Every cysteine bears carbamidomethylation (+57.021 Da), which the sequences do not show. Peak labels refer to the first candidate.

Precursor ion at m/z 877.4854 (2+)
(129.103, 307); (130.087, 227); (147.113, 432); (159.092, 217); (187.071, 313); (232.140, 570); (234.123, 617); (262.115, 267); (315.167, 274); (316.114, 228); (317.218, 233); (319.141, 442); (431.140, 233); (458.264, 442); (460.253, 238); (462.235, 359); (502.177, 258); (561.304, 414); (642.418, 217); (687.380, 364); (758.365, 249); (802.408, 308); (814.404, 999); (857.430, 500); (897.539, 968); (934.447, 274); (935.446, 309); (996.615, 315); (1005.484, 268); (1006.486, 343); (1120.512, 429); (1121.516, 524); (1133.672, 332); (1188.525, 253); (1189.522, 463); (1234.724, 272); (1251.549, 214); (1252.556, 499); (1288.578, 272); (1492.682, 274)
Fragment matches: 129.10 -> y1-H2O | 130.09 -> y1-NH3 | 147.11 -> y1 | 159.09 -> immonium W | 642.42 -> y6 | 758.37 -> b6 | 857.43 -> b7 | 897.54 -> y9 | 996.62 -> y10 | 1133.67 -> y11 | 1234.72 -> y12
Possible sequences: {"GYIWTHVGPTPAITIK": 0.90}
PTMs: none
Elemental formula: C84H128N20O21
Calculated mass: 1752.9563 Da
Explained intensity: 27%
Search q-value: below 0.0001
From protein: GATA zinc finger domain-containing protein 1 (GATAD1, Q8WUU5)
Protein positions: 247-262
Taxon: Homo sapiens
Neutral mass: 1752.956 Da

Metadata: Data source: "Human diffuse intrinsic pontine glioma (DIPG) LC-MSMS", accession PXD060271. Sample: Homo sapiens. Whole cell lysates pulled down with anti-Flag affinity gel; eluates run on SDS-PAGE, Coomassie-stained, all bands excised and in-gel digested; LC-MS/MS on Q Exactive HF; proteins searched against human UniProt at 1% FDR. The sample: material: cells; extract: anti-Flag immunoprecipitation. Proteins were proteolysed with trypsin. Measured on Q Exactive HF (HCD).